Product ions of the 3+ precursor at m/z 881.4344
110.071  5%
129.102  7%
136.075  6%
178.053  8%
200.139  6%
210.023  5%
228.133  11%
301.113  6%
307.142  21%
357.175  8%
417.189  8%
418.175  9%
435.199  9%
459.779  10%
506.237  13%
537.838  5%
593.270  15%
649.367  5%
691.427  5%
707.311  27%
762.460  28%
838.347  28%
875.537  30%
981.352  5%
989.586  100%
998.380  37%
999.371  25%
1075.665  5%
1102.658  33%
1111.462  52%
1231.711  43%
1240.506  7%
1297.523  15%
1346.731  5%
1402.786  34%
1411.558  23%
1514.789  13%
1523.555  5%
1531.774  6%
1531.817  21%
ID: APGPRGIIINLENGELC[Carbamidomethyl]MNSAQC[Carbamidomethyl]K
Confidence: 99%
Not ruled out: n/a
Modified residues: carbamidomethylation on C17 and carbamidomethylation on C23
Error: +1.5 ppm
Explained intensity: 87%
Bonds covered: 16 of 23
From protein: Colipase (CLPS, P04118)
Residues: 18-41
Protein's organism: Homo sapiens
Observed mass: 2641.281 Da
Annotation: 307.142 [y_2], 435.199 [y_3], 506.237 [y_4], 593.270 [y_5], 707.311 [y_6], 838.347 [y_7], 998.380 [y_8], 1111.462 [y_9], 1240.506 [y_10], 1297.523 [y_11], 1411.558 [y_12], 649.367 [b_7], 762.460 [b_8], 875.537 [b_9], 989.586 [b_10], 1102.658 [b_11], 1231.711 [b_12], 1402.786 [b_14], 1531.817 [b_15], 129.102 [y_1-H2O], 417.189 [y_3-H2O], 418.175 [y_3-NH3], 981.352 [y_8-NH3], 1514.789 [b_15-NH3], 200.139 [internal IN-CO], 228.133 [internal IN], 301.113 [internal ENG], 357.175 [internal NLE]

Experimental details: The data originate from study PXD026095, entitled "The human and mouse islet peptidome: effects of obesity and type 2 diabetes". Species listed for the study: Homo sapiens and Mus musculus. Enzyme field: none; sample not digested. Measurements were performed with Q Exactive as the instrument.